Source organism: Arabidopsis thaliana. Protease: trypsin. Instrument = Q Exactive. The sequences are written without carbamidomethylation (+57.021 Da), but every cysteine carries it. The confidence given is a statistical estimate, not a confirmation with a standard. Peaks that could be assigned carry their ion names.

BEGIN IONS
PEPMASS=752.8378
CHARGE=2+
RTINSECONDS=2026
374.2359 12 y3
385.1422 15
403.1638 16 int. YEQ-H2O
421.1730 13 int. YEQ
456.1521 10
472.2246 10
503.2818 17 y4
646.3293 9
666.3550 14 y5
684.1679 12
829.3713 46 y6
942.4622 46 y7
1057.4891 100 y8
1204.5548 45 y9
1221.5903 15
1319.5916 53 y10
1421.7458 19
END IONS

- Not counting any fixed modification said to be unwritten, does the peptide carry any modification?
  Yes. The peptide carries the following: dioxidation on M7.

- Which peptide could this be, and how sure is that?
  ANDFDLM[Dioxidation]YEQVK (90%)

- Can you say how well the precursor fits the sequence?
  Calculation gives m/z 752.8349, hence an error of +3.9 ppm.